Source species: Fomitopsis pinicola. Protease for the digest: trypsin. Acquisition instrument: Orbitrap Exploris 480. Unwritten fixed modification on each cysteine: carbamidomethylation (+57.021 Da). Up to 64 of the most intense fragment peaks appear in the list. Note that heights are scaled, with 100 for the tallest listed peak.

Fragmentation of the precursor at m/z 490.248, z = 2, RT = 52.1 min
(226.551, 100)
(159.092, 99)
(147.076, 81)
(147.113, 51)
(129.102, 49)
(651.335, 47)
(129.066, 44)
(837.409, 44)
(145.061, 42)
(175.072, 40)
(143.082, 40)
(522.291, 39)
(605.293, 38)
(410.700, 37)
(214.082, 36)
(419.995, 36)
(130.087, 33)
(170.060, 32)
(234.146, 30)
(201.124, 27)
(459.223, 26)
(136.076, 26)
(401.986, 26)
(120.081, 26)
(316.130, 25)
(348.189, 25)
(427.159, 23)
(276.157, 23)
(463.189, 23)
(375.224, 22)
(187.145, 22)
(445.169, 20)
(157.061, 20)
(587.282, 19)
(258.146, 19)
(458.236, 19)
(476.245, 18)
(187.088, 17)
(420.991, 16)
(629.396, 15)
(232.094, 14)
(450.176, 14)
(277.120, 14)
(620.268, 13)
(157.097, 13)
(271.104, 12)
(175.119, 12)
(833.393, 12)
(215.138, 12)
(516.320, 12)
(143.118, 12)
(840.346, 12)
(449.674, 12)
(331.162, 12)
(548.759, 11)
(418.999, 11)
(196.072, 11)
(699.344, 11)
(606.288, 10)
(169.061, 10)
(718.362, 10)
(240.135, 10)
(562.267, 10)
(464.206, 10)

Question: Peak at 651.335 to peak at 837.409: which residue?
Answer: Measured gap 186.074 versus residue mass 186.079: a match to tryptophan (W).

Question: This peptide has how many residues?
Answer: The peptide is 8 residues long.

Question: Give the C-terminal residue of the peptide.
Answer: Lysine (K).

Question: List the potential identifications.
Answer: AAWEFVEK
Estimated confidence: secure
Alternatives: none in contention

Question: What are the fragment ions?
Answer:
mz,ion
120.081,imm. F
129.102,y1-18
130.087,y1-17
143.082,b2
147.113,y1
159.092,imm. W
258.146,y2-18
276.157,y2
375.224,y3
410.700,y6-17^2+
522.291,y4
562.267,internal WEFV
651.335,y5
833.393,b7
837.409,y6